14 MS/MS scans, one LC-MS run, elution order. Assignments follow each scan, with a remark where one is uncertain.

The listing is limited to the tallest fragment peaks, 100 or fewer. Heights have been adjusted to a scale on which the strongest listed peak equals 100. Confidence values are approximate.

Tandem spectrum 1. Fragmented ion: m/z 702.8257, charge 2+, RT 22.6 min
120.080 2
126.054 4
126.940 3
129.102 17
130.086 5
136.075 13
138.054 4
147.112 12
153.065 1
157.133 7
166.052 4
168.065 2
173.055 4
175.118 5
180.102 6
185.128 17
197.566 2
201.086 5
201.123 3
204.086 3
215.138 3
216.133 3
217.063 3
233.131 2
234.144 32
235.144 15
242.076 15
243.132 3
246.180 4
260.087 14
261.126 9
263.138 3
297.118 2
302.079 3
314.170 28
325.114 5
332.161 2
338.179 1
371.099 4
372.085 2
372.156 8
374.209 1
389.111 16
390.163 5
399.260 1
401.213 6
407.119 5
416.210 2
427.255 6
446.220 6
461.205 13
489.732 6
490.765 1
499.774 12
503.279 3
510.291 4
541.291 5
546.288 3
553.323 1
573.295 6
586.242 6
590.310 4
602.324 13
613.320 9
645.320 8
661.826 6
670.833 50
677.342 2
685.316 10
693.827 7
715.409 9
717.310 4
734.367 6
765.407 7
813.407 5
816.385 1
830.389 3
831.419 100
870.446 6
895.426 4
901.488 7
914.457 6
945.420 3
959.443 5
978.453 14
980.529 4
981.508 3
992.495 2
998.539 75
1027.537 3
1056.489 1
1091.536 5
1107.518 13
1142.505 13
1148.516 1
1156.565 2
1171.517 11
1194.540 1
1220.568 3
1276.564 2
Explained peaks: 147.112 -> y1+ +K, 234.144 -> y2+ +S, 446.220 -> y4+ +PD, 602.324 -> y5+ +R, 715.409 -> y6+ +L, 901.488 -> y7+ +W, 998.539 -> y8+ +P, 499.774 -> y8++, 573.295 -> y9++ +M(+15.99), 645.320 -> y11++ +GS, 173.055 -> b2+ +DG, 260.087 -> b3+ +S, 407.119 -> b4+ +M(+15.99), 959.443 -> b8+, 1056.489 -> b9+ +P, 1171.517 -> b10+ +D, 129.102 -> y1-H2O+, 130.086 -> y1-NH3+, 216.133 -> y2-H2O+, 980.529 -> y8-H2O+, 981.508 -> y8-NH3+, 490.765 -> y8-H2O++, 541.291 -> y9-CH4SO++, 613.320 -> y11-CH4SO++, 242.076 -> b3-H2O+, 389.111 -> b4-H2O+, 992.495 -> b9-CH4SO+, 1107.518 -> b10-CH4SO+, 670.833 -> p-CH4SO++, 693.827 -> p-H2O++, 553.323 -> int(PWLR), 765.407 -> int(PWLRPD)
Putative peptide: DGSM(+15.99)PWLRPDSK (confidence 90%)

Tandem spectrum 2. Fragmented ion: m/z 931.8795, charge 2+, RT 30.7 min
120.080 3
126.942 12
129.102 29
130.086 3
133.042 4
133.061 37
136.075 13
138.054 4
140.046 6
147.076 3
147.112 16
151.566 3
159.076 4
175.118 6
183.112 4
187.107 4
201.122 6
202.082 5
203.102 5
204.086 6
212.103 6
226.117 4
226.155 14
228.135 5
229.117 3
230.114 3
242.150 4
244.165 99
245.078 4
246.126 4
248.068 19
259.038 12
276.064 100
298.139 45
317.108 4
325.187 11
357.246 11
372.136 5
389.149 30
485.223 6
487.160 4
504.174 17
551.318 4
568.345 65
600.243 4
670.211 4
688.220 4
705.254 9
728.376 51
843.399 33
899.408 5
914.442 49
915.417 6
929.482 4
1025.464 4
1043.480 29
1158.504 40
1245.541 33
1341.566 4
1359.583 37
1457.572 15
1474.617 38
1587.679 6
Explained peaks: 147.112 -> y1+ +K, 244.165 -> y2+ +P, 357.246 -> y3+ +L, 568.345 -> y5+ +PN, 728.376 -> y6+ +C(+57.02), 843.399 -> y7+ +D, 914.442 -> y8+ +A, 1043.480 -> y9+ +E, 1158.504 -> y10+ +D, 1245.541 -> y11+ +S, 1359.583 -> y12+ +N, 1474.617 -> y13+ +D, 1587.679 -> y14+ +L, 276.064 -> b2+ +DC(+57.02), 389.149 -> b3+ +L, 504.174 -> b4+ +D, 705.254 -> b6+ +NS, 129.102 -> y1-H2O+, 130.086 -> y1-NH3+, 226.155 -> y2-H2O+, 551.318 -> y5-NH3+, 1025.464 -> y9-H2O+, 1341.566 -> y12-H2O+, 1457.572 -> y13-NH3+, 688.220 -> b6-NH3+, 248.068 -> a2+, 201.122 -> int(LD-CO), 202.082 -> int(NS), 212.103 -> int(PN), 228.135 -> int(NL), 229.117 -> int(LD), 245.078 -> int(DE), 317.108 -> int(DNS), 325.187 -> int(PNL), 372.136 -> int(C(+57.02)PN), 487.160 -> int(DC(+57.02)PN), 133.042 -> Imm-C(cam)
Putative peptide: DC(+57.02)LDNSDEADC(+57.02)PNLPK (confidence 75%); alternatively something else (confidence 25%)

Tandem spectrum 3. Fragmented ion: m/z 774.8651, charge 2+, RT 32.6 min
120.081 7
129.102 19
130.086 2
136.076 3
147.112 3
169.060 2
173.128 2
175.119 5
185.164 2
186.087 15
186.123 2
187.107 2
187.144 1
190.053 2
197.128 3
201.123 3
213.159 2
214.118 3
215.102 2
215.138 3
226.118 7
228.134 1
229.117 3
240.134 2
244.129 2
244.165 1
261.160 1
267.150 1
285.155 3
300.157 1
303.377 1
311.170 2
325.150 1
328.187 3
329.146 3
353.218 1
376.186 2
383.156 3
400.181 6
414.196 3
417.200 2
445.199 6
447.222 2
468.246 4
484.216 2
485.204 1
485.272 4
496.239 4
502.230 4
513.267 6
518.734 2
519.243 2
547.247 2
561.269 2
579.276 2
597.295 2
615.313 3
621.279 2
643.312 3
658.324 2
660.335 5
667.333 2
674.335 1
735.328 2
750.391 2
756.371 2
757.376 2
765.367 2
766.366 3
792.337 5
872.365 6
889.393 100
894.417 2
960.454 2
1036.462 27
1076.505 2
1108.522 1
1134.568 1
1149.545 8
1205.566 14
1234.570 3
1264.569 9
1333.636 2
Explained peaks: 147.112 -> y1+ +K, 376.186 -> y4+ +GGD, 447.222 -> y5+ +A, 561.269 -> y7+ +GG, 792.337 -> y10+ +SGS, 201.123 -> b2+ +VT, 756.371 -> b7+, 129.102 -> y1-H2O+, 130.086 -> y1-NH3+, 244.129 -> y2-H2O+, 311.170 -> b3-H2O+, 173.128 -> a2+, 757.376 -> b7+ M+1
Putative peptide: VTQGQNQSGSGGAGGDK selected as M+1 (confidence 65%); alternatively something else (confidence 35%)

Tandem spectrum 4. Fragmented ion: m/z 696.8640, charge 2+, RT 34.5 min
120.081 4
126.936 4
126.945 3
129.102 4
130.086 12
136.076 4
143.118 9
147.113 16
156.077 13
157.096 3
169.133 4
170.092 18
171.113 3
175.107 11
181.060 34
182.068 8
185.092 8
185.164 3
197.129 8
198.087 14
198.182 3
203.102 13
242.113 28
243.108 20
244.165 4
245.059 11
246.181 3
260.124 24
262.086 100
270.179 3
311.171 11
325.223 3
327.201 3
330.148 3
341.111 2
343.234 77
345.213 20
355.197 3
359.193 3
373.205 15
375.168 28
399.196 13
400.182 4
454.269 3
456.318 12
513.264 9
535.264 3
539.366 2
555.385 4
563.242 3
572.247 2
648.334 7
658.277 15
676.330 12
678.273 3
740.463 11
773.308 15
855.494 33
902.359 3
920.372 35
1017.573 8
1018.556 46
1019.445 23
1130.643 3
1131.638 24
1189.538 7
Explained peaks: 147.113 -> y1+ +K, 246.181 -> y2+ +V, 343.234 -> y3+ +P, 456.318 -> y4+ +I, 555.385 -> y5+ +V, 740.463 -> y7+ +GQ, 855.494 -> y8+ +N(+0.98), 1018.556 -> y9+ +Y, 1131.638 -> y10+ +I, 262.086 -> b2+ +NM(+15.99), 375.168 -> b3+ +I, 129.102 -> y1-H2O+, 130.086 -> y1-NH3+, 325.223 -> y3-H2O+, 198.087 -> b2-CH4SO+, 245.059 -> b2-NH3+, 311.171 -> b3-CH4SO+, 920.372 -> b8-NH3+, 169.133 -> int(PV-CO), 197.129 -> int(PV), 400.182 -> int(N(+0.98)GQV), 136.076 -> Imm-Y
Putative peptide: NM(+15.99)IYN(+0.98)GQVIPVK (confidence 99%)

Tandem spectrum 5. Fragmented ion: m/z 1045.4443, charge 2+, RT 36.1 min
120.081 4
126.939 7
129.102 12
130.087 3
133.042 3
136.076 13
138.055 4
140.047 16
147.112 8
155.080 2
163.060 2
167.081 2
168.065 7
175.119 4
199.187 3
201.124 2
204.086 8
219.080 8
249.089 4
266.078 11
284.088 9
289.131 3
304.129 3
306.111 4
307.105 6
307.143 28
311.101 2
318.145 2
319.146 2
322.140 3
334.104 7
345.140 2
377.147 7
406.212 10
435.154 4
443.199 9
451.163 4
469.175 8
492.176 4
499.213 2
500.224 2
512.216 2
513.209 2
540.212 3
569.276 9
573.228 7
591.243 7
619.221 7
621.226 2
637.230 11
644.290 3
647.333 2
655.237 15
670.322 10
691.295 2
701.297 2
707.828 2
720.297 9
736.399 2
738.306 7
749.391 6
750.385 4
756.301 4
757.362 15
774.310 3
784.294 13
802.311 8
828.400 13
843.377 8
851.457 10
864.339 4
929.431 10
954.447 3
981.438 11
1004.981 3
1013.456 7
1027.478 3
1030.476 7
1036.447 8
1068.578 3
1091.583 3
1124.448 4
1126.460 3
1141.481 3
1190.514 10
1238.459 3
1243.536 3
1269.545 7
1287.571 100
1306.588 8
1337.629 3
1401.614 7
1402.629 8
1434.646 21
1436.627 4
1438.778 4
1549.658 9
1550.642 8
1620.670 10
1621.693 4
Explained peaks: 147.112 -> y1+ +K, 307.143 -> y2+ +C(+57.02), 406.212 -> y3+ +V, 569.276 -> y4+ +Y, 670.322 -> y5+ +T, 757.362 -> y6+ +S, 828.400 -> y7+ +A, 929.431 -> y8+ +T, 1030.476 -> y9+ +T, 1190.514 -> y10+ +C(+57.02), 1287.571 -> y11+ +P, 644.290 -> y11++, 1434.646 -> y12+ +F, 1549.658 -> y13+ +D, 322.140 -> b3+ +YGT, 469.175 -> b4+ +M(+15.99), 540.212 -> b5+ +A, 655.237 -> b6+ +D, 802.311 -> b7+ +F, 129.102 -> y1-H2O+, 130.087 -> y1-NH3+, 289.131 -> y2-H2O+, 1013.456 -> y9-NH3+, 1269.545 -> y11-H2O+, 304.129 -> b3-H2O+, 451.163 -> b4-H2O+, 591.243 -> b6-CH4SO+, 637.230 -> b6-H2O+, 738.306 -> b7-CH4SO+, 784.294 -> b7-H2O+, 512.216 -> a5+, 774.310 -> a7+, 219.080 -> int(M(+15.99)A), 249.089 -> int(TM(+15.99)), 306.111 -> int(GTM(+15.99)), 334.104 -> int(M(+15.99)AD), 377.147 -> int(GTM(+15.99)A), 435.154 -> int(TM(+15.99)AD), 120.081 -> Imm-F, 133.042 -> Imm-C(cam), 136.076 -> Imm-Y
Putative peptide: YGTM(+15.99)ADFPC(+57.02)TTASTYVC(+57.02)K selected as M+1 (confidence 99%)

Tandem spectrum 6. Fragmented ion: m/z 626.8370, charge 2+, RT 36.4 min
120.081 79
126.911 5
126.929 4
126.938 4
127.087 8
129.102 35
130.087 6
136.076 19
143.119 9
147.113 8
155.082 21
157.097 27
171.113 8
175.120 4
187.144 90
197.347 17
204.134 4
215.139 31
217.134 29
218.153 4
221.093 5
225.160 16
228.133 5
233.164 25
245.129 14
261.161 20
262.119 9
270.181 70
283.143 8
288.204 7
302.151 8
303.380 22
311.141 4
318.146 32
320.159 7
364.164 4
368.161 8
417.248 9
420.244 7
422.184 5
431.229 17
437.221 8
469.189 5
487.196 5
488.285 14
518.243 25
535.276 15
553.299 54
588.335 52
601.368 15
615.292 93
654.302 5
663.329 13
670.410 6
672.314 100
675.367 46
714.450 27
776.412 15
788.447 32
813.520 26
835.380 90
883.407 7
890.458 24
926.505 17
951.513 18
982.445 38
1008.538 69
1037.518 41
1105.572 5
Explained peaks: 147.113 -> y1+ +K, 218.153 -> y2+ +A, 420.244 -> y4+ +TT, 535.276 -> y5+ +D, 663.329 -> y6+ +Q, 776.412 -> y7+ +L, 890.458 -> y8+ +N, 1037.518 -> y9+ +F, 215.139 -> b2+ +TL, 1105.572 -> b10+, 129.102 -> y1-H2O+, 130.087 -> y1-NH3+, 518.243 -> y5-NH3+, 437.221 -> y8-NH3++, 187.144 -> a2+, 488.285 -> int(LFNL), 120.081 -> Imm-F
Putative peptide: TLFNLQDTTAK selected as M+1 (confidence 99%)

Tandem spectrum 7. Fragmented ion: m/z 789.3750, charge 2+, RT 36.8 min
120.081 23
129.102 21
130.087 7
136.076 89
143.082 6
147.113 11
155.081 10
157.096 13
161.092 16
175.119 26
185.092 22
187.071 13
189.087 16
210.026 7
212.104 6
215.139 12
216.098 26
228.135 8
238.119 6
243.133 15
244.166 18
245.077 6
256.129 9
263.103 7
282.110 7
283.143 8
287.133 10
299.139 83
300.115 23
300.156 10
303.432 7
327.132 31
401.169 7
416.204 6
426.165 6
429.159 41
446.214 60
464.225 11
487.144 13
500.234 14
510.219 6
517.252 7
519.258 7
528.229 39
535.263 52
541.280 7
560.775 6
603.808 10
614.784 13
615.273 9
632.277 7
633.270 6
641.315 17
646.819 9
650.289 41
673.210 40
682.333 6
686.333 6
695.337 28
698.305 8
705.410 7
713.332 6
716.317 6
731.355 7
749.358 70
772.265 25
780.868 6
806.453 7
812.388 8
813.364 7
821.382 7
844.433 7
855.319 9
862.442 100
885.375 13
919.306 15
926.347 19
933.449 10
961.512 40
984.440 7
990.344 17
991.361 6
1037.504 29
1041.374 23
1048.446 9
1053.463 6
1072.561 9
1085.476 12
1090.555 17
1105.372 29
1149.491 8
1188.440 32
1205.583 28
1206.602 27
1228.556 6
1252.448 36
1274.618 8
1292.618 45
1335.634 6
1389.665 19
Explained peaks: 175.119 -> y1+ +R, 464.225 -> y3+ +W(+15.99)S, 535.263 -> y4+ +A, 650.289 -> y5+ +D, 749.358 -> y6+ +V, 862.442 -> y7+ +I, 961.512 -> y8+ +V, 1090.555 -> y9+ +E, 1205.583 -> y10+ +D, 1292.618 -> y11+ +S, 1389.665 -> y12+ +P, 695.337 -> y12++, 189.087 -> b2+ +TS, 716.317 -> b7+, 446.214 -> y3-H2O+, 517.252 -> y4-H2O+, 632.277 -> y5-H2O+, 844.433 -> y7-H2O+, 686.333 -> y12-H2O++, 698.305 -> b7-H2O+, 161.092 -> a2+, 780.868 -> p-NH3++, 429.159 -> int(PSDE), 528.229 -> int(PSDEV), 641.315 -> int(PSDEVI)
Putative peptide: TSPSDEVIVDAW(+15.99)SR (confidence 75%); alternatively something else (confidence 25%)

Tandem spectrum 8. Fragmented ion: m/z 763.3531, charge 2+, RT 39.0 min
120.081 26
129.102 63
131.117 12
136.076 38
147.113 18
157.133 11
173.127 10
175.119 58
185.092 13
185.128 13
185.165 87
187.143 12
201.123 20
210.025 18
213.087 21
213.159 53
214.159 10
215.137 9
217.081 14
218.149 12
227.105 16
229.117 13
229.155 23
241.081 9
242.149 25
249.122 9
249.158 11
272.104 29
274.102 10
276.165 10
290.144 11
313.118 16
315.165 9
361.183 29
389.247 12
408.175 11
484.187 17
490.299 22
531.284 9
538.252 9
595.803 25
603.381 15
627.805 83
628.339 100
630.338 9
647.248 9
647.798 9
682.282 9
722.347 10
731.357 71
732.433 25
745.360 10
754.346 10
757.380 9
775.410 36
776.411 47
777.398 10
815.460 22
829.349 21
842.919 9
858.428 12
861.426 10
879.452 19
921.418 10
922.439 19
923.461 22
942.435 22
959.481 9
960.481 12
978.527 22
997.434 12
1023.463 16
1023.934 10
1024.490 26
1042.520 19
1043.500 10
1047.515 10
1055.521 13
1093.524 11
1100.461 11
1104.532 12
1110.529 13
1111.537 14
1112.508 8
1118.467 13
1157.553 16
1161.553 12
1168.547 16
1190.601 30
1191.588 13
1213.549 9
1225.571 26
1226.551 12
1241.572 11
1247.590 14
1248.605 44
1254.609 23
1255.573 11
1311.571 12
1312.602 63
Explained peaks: 175.119 -> y1+ +R, 276.165 -> y2+ +T, 389.247 -> y3+ +L, 490.299 -> y4+ +T, 603.381 -> y5+ +L, 732.433 -> y6+ +E, 879.452 -> y7+ +M(+15.99), 1042.520 -> y8+ +Y, 1157.553 -> y9+ +D, 1254.609 -> y10+ +P, 627.805 -> y10++, 272.104 -> b2+ +C(+39.99)K, 484.187 -> b4+ +PD, 647.248 -> b5+ +Y, 815.460 -> y7-CH4SO+, 978.527 -> y8-CH4SO+, 1190.601 -> y10-CH4SO+, 595.803 -> y10-CH4SO++, 731.357 -> p-CH4SO++, 754.346 -> p-H2O++, 136.076 -> Imm-Y
Putative peptide: C(+39.99)KPDYM(+15.99)ELTLTR (confidence 75%); alternatively something else (confidence 25%)

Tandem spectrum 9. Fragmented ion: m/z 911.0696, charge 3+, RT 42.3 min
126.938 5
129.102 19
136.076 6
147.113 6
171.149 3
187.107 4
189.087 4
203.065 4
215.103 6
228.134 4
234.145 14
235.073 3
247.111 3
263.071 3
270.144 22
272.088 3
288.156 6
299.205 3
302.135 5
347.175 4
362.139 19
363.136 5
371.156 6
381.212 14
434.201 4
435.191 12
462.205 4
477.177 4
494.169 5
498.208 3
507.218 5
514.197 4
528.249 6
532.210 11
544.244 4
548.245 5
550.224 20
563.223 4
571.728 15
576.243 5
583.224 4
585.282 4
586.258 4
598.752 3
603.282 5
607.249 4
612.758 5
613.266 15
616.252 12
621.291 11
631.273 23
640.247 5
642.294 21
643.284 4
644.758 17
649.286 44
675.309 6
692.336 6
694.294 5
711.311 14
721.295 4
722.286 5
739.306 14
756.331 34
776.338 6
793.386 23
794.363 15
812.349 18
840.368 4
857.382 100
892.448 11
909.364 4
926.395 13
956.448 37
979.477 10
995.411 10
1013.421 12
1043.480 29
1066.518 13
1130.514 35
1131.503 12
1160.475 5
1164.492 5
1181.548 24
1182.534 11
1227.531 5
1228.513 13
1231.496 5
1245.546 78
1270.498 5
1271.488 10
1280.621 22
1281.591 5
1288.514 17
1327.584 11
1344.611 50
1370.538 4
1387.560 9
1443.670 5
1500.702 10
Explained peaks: 147.113 -> y1+ +K, 234.145 -> y2+ +S, 381.212 -> y3+ +F, 528.249 -> y4+ +M(+15.99), 642.294 -> y5+ +N, 756.331 -> y6+ +N, 857.382 -> y7+ +T, 956.448 -> y8+ +V, 1043.480 -> y9+ +S, 1130.514 -> y10+ +S, 1245.546 -> y11+ +D, 1344.611 -> y12+ +V, 1443.670 -> y13+ +V, 1500.702 -> y14+ +G, 189.087 -> b2+ +ST, 288.156 -> b3+ +V, 1160.475 -> b10+, 1231.496 -> b11+ +A, 1288.514 -> b12+ +G, 129.102 -> y1-H2O+, 692.336 -> y6-CH4SO+, 739.306 -> y6-NH3+, 793.386 -> y7-CH4SO+, 892.448 -> y8-CH4SO+, 979.477 -> y9-CH4SO+, 1066.518 -> y10-CH4SO+, 1181.548 -> y11-CH4SO+, 1227.531 -> y11-H2O+, 1228.513 -> y11-NH3+, 1327.584 -> y12-NH3+, 270.144 -> b3-H2O+, 1270.498 -> b12-H2O+, 1271.488 -> b12-NH3+, 187.107 -> int(SV), 203.065 -> int(DS), 215.103 -> int(DV), 228.134 -> int(AGV), 235.073 -> int(M(+31.99)A), 302.135 -> int(VDS), 477.177 -> int(TNNM(+15.99)), 136.076 -> Imm-Y
Putative peptide: STVMDVYNSM(+31.99)AGVVDSSVTNNM(+15.99)FSK (confidence 50%); alternatively STVM(+31.99)DVYNSMAGVVDSSVTNNM(+15.99)FSK (confidence 35%); alternatively something else (confidence 15%)

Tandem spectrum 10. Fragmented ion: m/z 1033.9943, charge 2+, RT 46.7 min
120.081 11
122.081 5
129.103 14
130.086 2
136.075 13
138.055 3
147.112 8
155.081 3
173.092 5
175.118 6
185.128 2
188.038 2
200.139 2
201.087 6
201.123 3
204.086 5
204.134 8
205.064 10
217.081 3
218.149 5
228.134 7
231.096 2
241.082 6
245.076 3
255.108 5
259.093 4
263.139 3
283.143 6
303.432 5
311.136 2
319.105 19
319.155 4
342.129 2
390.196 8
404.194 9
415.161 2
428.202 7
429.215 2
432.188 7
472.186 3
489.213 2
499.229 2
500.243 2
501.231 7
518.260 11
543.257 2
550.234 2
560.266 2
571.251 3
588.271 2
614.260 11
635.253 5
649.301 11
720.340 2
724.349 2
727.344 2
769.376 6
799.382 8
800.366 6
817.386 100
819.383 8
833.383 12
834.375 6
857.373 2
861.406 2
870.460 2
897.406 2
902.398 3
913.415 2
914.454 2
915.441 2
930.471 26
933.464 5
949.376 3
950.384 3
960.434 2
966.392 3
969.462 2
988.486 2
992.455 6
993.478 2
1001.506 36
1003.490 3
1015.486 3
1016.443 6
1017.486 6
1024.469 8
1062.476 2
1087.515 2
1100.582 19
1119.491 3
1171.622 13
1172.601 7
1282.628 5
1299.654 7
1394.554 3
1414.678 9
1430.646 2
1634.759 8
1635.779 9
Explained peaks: 147.112 -> y1+ +K, 204.134 -> y2+ +G, 390.196 -> y4+ +AD, 518.260 -> y5+ +Q, 649.301 -> y6+ +M, 720.340 -> y7+ +A, 817.386 -> y8+ +P, 930.471 -> y9+ +L, 1001.506 -> y10+ +A, 1100.582 -> y11+ +V, 1171.622 -> y12+ +A, 1299.654 -> y13+ +Q, 1414.678 -> y14+ +D, 1634.759 -> y16+ +GY, 205.064 -> b2+ +GM(+15.99), 319.105 -> b3+ +N, 432.188 -> b4+ +L, 489.213 -> b5+ +G, 966.392 -> b9+, 129.103 -> y1-H2O+, 130.086 -> y1-NH3+, 500.243 -> y5-H2O+, 501.231 -> y5-NH3+, 799.382 -> y8-H2O+, 800.366 -> y8-NH3+, 1282.628 -> y13-NH3+, 255.108 -> b3-CH4SO+, 415.161 -> b4-NH3+, 472.186 -> b5-NH3+, 635.253 -> b6-NH3+, 902.398 -> b9-CH4SO+, 949.376 -> b9-NH3+, 1119.491 -> b11-NH3+, 404.194 -> a4+, 1024.469 -> p-H2O++, 185.128 -> int(AL), 200.139 -> int(NL-CO), 228.134 -> int(NL), 499.229 -> int(PAMQA), 614.260 -> int(PAMQAD), 136.075 -> Imm-Y, 950.384 -> b9-NH3+ M+1
Putative peptide: GM(+15.99)NLGYDQAVALPAMQADGK selected as M+1 (confidence 99%)

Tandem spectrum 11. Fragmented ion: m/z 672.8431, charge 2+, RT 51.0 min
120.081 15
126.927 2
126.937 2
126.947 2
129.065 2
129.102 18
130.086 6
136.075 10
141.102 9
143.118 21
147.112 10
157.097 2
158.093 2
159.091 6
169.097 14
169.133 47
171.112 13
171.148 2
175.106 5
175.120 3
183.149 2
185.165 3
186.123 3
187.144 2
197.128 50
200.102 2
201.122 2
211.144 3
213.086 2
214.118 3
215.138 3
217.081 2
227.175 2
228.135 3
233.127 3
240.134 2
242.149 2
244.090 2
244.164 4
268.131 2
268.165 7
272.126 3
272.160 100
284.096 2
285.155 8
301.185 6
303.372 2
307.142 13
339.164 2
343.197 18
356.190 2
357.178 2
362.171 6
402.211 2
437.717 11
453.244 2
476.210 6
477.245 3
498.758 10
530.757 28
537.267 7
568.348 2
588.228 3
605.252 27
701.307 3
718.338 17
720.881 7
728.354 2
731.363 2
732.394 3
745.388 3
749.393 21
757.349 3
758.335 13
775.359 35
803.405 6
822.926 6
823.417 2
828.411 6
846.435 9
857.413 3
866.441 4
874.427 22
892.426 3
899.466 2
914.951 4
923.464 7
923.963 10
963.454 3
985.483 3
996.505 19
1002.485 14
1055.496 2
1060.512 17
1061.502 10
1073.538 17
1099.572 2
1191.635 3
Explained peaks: 175.106 -> y2+ +VG, 272.160 -> y3+ +P, 343.197 -> y4+ +A, 476.210 -> b4+, 605.252 -> b5+ +E, 718.338 -> b6+ +L, 775.359 -> b7+ +G, 874.427 -> b8+ +V, 1002.485 -> b9+ +Q, 157.097 -> y2-H2O+, 588.228 -> b5-NH3+, 701.307 -> b6-NH3+, 757.349 -> b7-H2O+, 758.335 -> b7-NH3+, 846.435 -> a8+, 268.165 -> int(APV), 285.155 -> int(GVQ), 356.190 -> int(GVQA), 120.081 -> Imm-F
Putative peptide: AFEQELGVQAPVG (confidence 99%)

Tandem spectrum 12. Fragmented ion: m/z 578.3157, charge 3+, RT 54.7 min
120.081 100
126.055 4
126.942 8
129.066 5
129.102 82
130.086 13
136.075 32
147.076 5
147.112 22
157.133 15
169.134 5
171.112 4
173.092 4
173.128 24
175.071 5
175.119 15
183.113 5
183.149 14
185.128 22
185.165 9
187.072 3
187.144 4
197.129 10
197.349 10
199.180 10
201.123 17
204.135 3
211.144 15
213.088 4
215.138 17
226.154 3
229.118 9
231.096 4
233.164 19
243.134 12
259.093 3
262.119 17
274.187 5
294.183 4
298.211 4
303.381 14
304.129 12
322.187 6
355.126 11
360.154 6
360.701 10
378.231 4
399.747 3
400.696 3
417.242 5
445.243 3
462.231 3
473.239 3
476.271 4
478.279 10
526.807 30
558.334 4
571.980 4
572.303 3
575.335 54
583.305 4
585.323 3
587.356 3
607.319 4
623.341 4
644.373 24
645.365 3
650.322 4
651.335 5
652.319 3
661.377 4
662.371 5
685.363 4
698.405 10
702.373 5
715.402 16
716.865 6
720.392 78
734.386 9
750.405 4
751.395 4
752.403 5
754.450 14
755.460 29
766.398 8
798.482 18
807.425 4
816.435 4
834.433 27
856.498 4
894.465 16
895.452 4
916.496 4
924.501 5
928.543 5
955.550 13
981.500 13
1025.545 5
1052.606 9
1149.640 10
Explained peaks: 147.112 -> y1+ +K, 417.242 -> y4+ +AAQ, 587.356 -> y6+ +GI, 294.183 -> y6++, 644.373 -> y7+ +G, 715.402 -> y8+ +A, 585.323 -> b5+, 698.405 -> b6+ +L, 916.496 -> b8+ +M(+15.99)A, 129.102 -> y1-H2O+, 130.086 -> y1-NH3+, 169.134 -> b3-H2O++, 685.363 -> b14-NH3++, 720.392 -> b15-H2O++, 571.980 -> p-H2O+++, 572.303 -> p-NH3+++
Putative peptide: KLIDDLM(+15.99)ATAGGIAAQK selected as M+1 (confidence 99%)

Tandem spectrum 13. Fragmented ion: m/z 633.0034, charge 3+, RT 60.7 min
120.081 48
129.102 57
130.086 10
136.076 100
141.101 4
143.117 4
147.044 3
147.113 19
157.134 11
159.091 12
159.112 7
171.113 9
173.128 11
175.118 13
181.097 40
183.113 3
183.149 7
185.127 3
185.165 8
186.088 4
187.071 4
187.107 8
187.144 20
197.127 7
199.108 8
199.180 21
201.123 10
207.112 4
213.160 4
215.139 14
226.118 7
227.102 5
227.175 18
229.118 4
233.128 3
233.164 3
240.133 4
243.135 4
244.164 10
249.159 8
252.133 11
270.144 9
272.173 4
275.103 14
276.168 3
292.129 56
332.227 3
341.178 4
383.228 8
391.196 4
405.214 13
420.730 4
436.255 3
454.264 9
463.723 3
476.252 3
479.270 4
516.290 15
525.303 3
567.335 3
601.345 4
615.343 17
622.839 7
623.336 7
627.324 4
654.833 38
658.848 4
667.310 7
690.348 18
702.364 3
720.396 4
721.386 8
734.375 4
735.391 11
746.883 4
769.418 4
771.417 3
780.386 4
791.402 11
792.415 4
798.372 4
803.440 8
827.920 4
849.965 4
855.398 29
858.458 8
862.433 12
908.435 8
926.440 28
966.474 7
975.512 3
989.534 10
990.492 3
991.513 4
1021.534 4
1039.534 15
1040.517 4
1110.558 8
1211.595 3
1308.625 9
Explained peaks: -
Putative peptide: no peptide assigned

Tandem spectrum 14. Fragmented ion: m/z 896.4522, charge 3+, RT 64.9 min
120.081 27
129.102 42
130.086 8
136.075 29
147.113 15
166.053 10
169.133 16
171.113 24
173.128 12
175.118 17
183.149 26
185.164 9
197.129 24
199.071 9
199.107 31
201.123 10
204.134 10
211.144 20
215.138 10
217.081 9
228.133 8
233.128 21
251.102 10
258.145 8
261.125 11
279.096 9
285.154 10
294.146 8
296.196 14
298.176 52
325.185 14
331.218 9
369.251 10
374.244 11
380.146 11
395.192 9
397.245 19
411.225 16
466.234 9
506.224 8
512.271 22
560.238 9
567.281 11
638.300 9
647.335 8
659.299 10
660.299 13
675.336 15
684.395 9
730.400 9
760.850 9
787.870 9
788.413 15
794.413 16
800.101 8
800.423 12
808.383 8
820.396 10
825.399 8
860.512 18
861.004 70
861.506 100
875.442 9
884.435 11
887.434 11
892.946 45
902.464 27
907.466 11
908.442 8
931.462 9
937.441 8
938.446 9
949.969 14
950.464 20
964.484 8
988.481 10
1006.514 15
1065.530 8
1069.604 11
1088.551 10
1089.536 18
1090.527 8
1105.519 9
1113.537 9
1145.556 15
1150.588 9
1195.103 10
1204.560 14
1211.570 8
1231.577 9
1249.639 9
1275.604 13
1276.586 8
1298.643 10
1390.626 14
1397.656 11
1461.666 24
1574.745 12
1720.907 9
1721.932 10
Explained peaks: 147.113 -> y1+ +K, 294.146 -> y2+ +M(+15.99), 395.192 -> y3+ +T, 466.234 -> y4+ +A, 567.281 -> y5+ +T, 794.413 -> y8+ +GGI, 931.462 -> y9+ +H, 988.481 -> y10+ +G, 1089.536 -> y11+ +T, 1204.560 -> y12+ +D, 1275.604 -> y13+ +A, 638.300 -> y13++, 1390.626 -> y14+ +D, 1461.666 -> y15+ +A, 1574.745 -> y16+ +I, 787.870 -> y16++, 892.946 -> y18++ +PI, 949.969 -> y19++ +N, 1006.514 -> y20++ +L, 1145.556 -> y22++ +DY, 1195.103 -> y23++ +V, 199.107 -> b2+ +TP, 298.176 -> b3+ +V, 397.245 -> b4+ +V, 512.271 -> b5+ +D, 675.336 -> b6+ +Y, 788.413 -> b7+ +L, 902.464 -> b8+ +N, 129.102 -> y1-H2O+, 130.086 -> y1-NH3+, 938.446 -> b18-NH3++, 171.113 -> a2+, 369.251 -> a4+, 228.133 -> int(GGI), 296.196 -> int(PVV), 325.185 -> int(LNP), 411.225 -> int(PVVD), 506.224 -> int(DYLN), 136.075 -> Imm-Y, 950.464 -> y19++ M+1
Putative peptide: TPVVDYLNPIIADADTGHGGITATM(+15.99)K selected as M+1 (confidence 80%); alternatively TPVVDYLNPIIADADTGHGGLTATM(+15.99)K selected as M+1 (confidence 20%)

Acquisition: Proteins were proteolysed with trypsin. The data were collected using HCD fragmentation.